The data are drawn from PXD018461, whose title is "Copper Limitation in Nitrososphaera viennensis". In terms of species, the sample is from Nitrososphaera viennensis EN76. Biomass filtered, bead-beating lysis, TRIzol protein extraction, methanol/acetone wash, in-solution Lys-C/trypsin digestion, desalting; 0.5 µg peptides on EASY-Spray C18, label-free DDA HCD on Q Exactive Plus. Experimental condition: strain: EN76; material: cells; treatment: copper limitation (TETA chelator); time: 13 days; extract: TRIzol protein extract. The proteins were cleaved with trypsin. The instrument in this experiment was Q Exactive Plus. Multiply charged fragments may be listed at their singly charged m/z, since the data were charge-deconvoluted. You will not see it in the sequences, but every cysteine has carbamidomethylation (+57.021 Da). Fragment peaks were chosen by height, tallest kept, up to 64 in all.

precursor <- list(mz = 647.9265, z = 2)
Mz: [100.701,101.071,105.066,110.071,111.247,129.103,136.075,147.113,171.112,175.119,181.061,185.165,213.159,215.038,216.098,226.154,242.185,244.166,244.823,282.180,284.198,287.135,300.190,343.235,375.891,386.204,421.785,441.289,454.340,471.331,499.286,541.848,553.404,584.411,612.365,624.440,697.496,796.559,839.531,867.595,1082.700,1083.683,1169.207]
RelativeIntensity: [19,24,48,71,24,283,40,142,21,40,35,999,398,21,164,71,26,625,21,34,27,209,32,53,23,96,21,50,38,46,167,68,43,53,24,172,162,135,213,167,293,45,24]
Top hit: LVSQAVLIKVPK (prob. 99%)
Modifications: none | Theoretical neutral mass: 1293.8384 Da | Share of listed intensity explained: 82% | Source protein: Putative cyclase (NVIE_029140, A0A060HUU0) | Protein's organism: Nitrososphaera viennensis | Order not shown by the fragments: L1-V2
Peak identities:
147.113 → y1
244.166 → y2
343.235 → y3
471.331 → y4
584.411 → y5
697.496 → y6
796.559 → y7
867.595 → y8
1082.700 → y10
541.848 → y10 2+
213.159 → b2
300.190 → b3
499.286 → b5
129.103 → y1-H2O
226.154 → y2-H2O
282.180 → b3-H2O
185.165 → a2
171.112 → AV internal
216.098 → SQ internal
242.185 → IK internal
284.198 → AVL internal
287.135 → SQA internal
386.204 → VSQA internal
454.340 → VLIK internal
101.071 → immonium Q